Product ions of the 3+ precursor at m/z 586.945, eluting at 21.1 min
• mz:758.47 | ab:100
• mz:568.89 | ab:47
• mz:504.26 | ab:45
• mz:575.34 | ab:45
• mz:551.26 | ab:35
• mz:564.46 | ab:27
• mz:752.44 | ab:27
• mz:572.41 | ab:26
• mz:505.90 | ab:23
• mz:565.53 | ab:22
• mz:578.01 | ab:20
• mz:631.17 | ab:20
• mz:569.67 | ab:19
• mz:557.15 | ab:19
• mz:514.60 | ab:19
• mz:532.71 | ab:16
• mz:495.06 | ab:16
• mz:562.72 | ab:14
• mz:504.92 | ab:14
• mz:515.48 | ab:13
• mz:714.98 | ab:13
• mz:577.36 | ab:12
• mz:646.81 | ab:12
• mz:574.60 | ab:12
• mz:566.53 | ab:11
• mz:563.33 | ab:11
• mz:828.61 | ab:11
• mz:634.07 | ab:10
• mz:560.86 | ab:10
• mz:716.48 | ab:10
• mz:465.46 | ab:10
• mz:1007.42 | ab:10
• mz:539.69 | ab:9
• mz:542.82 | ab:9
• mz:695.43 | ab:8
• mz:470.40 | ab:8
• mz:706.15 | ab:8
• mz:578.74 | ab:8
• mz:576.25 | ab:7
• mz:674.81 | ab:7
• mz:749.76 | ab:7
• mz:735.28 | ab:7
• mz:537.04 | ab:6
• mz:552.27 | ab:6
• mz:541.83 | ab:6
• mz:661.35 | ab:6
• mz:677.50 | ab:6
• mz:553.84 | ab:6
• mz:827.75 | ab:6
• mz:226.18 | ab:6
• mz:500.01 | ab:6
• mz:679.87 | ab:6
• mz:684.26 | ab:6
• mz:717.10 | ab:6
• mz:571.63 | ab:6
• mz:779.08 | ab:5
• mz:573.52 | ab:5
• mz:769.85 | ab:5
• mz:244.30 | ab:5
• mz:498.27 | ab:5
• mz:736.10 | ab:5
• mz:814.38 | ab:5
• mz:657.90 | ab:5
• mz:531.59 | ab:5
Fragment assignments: 226.18 is b2-H2O, 465.46 is y3, 504.26 is y9^2, 532.71 is b12^2, 553.84 is y10^2, 657.90 is y12^2, 695.43 is y5, 714.98 is y14^2, 716.48 is b15^2, 735.28 is b8-NH3, 752.44 is b8, 758.47 is y15^2, 1007.42 is y9
Peptide call: NESGGHAVPAGSETHFR[Label:13C(6)] [very strong, 99%]
Explained intensity: 29%
Cleavages seen: 8 of 16
Taxon: Mus musculus
Order taken from the database: N1-E2, H6-A7, P9-S12, E13-T14, F16-R17

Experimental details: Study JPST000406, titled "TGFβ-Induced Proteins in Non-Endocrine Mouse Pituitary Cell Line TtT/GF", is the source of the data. The sample was taken from Mus musculus. Sample conditions: strain: TtT/GF; material: cultured cells; silac mix: vehicle (light) and TGFβ (heavy); fraction: fraction 13. Digestion of the proteins employed trypsin. Run on LTQ Orbitrap. Fragment masses are of low resolution, good to about 0.5 m/z.